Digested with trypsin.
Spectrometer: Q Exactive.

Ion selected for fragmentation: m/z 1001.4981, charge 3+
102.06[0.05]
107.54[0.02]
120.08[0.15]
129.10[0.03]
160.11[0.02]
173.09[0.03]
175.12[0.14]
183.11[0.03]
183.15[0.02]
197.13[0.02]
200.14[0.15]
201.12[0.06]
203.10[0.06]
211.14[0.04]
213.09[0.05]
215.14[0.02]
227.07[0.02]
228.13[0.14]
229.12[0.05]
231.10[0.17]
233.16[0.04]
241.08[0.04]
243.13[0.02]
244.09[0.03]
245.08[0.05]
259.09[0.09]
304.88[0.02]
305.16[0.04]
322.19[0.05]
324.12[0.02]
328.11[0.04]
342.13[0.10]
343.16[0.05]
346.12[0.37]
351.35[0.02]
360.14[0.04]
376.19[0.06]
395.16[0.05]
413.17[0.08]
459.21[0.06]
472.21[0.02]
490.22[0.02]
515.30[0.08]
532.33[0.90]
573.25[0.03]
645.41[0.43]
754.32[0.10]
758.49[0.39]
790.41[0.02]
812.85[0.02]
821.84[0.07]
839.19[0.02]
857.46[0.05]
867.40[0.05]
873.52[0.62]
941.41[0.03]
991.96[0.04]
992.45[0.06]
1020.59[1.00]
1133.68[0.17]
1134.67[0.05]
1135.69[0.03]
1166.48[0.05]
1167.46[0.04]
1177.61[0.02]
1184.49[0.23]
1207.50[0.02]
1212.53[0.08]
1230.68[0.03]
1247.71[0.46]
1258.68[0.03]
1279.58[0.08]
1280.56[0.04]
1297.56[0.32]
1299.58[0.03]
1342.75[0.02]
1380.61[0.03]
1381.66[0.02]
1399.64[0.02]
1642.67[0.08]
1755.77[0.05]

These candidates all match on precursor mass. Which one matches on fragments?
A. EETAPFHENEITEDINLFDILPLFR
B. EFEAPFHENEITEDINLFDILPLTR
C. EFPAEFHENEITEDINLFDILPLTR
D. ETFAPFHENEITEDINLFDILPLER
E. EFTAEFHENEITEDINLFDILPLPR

EETAPFHENEITEDINLFDILPLFR, labeled A. Tally of matched b and y ions: 18 for A, 1 for B, 1 for C, 3 for D and 1 for E.

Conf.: very strong, 99%
Labelled peaks: 175.12 y1, 322.19 y2, 532.33 y4, 645.41 y5, 758.49 y6, 873.52 y7, 1020.59 y8, 1133.68 y9, 1247.71 y10, 259.09 b2, 360.14 b3, 941.41 b8, 1184.49 b10, 1297.56 b11, 1642.67 b14, 821.84 b14²⁺, 1755.77 b15, 991.96 b17²⁺, 305.16 y2-NH3, 515.30 y4-NH3, 1230.68 y10-NH3, 241.08 b2-H2O, 342.13 b3-H2O, 413.17 b4-H2O, 1166.48 b10-H2O, 1167.46 b10-NH3, 1279.58 b11-H2O, 1280.56 b11-NH3, 1380.61 b12-H2O, 812.85 b14-H2O²⁺, 102.06 a1, 231.10 a2, 173.09 int. TA, 183.15 int. LP-CO, 197.13 int. IT-H2O, 200.14 int. IN-CO, 201.12 int. DI-CO, 211.14 int. LP, 215.14 int. IT, 227.07 int. ED-H2O, 228.13 int. IN, 229.12 int. DI, 243.13 int. EI, 244.09 int. EN, 245.08 int. ED, 328.11 int. TED-H2O, 343.16 int. DIN, 346.12 int. TED, 376.19 int. LFD, 459.21 int. ITED, 472.21 int. EDIN, 754.32 int. PFHENE, 120.08 Imm-F